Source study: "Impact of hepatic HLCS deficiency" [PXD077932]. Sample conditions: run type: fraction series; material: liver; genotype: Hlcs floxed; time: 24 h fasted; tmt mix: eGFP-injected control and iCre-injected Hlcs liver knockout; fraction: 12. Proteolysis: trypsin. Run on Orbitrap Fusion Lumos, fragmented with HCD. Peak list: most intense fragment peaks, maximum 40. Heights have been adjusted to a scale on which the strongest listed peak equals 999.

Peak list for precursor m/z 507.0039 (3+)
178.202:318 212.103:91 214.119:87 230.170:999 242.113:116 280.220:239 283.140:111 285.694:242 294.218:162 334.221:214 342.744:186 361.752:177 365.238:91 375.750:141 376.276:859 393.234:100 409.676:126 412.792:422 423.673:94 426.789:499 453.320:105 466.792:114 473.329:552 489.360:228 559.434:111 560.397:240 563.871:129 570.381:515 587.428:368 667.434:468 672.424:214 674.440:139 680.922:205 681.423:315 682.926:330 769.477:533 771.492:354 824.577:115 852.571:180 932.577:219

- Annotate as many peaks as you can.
  376.276: y1
473.329: y2
570.381: y3
285.694: y3++
667.434: y4
334.221: y4++
932.577: y7
466.792: y7++
587.428: b1
294.218: b1++
342.744: b2++
852.571: b4
426.789: b4++
559.434: a1
824.577: a4
230.170: cleaved tag

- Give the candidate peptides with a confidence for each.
  (+229.16)-K(+229.16)PPAPPPK(+229.16) (99%)